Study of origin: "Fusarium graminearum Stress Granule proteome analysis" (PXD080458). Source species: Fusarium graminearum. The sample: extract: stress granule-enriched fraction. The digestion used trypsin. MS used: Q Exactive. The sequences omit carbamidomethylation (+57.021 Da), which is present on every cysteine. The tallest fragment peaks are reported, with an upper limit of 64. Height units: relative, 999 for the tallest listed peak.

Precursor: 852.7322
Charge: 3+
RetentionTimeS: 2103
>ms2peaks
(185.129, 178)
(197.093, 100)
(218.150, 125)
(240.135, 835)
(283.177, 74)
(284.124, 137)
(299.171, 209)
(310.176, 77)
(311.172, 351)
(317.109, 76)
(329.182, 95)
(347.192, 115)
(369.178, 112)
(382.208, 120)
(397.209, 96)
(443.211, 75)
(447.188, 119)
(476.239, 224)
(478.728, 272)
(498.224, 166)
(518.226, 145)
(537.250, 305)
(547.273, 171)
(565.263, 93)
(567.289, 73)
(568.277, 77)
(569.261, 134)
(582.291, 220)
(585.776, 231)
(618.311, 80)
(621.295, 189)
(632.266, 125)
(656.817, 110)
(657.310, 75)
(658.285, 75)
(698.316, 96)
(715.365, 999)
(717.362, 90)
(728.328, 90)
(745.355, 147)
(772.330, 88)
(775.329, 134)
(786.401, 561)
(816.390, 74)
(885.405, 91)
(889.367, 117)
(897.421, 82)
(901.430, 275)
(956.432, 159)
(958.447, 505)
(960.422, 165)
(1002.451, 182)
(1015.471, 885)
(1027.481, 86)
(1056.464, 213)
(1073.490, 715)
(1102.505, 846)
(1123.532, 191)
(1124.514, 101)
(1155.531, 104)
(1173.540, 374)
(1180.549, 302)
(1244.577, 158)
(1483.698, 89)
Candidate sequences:
  IANPDAYAS(+27.99)AAPAAAASGGDAPAAEEAK, probability 80%
Observed mass: 2555.175 Da
Explained peaks: [(218.150, "y2"), (347.192, "y3"), (476.239, "y4"), (547.273, "y5"), (618.311, "y6"), (715.365, "y7"), (786.401, "y8"), (901.430, "y9"), (958.447, "y10"), (1015.471, "y11"), (1102.505, "y12"), (1173.540, "y13"), (1244.577, "y14"), (1483.698, "y17"), (185.129, "b2"), (299.171, "b3"), (582.291, "b6"), (745.355, "b7"), (816.390, "b8"), (1002.451, "b10"), (1073.490, "b11"), (329.182, "y3-H2O"), (1155.531, "y13-H2O"), (897.421, "y21-H2O++"), (565.263, "b6-NH3"), (728.328, "b7-NH3"), (1056.464, "b11-NH3"), (717.362, "a7"), (240.135, "int AAP"), (284.124, "int PDA"), (311.172, "int AAPA"), (317.109, "int SGGD"), (369.178, "int PAAE"), (382.208, "int PAAAA"), (447.188, "int PDAY"), (498.224, "int PAAEE"), (518.226, "int PDAYA"), (569.261, "int PAAEEA")]